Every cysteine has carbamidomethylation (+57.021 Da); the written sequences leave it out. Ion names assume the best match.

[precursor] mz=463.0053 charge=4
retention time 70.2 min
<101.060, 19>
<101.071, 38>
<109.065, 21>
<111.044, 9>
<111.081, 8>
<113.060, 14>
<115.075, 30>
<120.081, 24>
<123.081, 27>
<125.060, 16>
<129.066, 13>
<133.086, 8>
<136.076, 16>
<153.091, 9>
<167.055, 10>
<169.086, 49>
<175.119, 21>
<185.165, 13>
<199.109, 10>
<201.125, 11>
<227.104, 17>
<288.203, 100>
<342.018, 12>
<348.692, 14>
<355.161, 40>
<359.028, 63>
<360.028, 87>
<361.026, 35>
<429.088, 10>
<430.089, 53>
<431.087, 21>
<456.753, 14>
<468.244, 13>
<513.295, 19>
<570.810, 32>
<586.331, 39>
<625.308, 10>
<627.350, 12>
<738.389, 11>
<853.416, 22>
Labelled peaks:
y_1 +R: 175.119
y_2 +L: 288.203
y_8 2+: 456.753
y_9 2+ +L: 513.295
y_10 2+ +D: 570.810
y_11 2+ +L: 627.350
b_2 +GA: 129.066
b_4 +PE: 355.161
a_2: 101.071
PEQI internal: 468.244
Candidate: GAPEQILDLANARPDLR (99%)
PTMs: none; Formula: C79H133N25O26; Share of listed intensity explained: 31%; Bond coverage: 8 of 16; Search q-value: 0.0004; Order not fixed by the main ion series: G1-A2, P3-E4, Q5-I6, A10-D15

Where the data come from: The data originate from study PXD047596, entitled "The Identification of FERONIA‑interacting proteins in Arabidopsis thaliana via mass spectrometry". Organism: Arabidopsis thaliana. For digestion, trypsin was used. The measurements used Q Exactive HF-X as the mass spectrometer and HCD for fragmentation.